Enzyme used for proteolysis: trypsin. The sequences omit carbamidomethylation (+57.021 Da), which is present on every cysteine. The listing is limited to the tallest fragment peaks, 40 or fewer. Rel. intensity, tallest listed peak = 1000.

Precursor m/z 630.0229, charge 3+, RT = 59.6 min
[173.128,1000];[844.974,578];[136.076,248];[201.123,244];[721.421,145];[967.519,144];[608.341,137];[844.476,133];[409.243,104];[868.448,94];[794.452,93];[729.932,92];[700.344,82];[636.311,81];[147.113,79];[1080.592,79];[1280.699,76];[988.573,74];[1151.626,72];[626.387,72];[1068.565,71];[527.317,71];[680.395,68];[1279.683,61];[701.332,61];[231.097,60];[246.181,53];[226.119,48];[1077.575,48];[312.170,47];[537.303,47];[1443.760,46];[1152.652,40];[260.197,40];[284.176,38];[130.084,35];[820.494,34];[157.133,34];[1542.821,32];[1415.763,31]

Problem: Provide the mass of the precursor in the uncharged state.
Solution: Neutral mass: 1887.047 Da; formula: (m/z − 1.00728) × 3.

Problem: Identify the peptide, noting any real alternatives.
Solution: TVTEVVRDPAVIAQYVK (confidence 0.99)

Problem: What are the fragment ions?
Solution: 130.084 y1-NH3, 136.076 Y immonium, 147.113 y1, 173.128 a2, 201.123 b2, 231.097 int TE, 246.181 y2, 409.243 y3, 537.303 y4, 608.341 y5, 721.421 y6, 820.494 y7, 844.476 y15 2+, 988.573 y9, 1068.565 b10, 1280.699 b12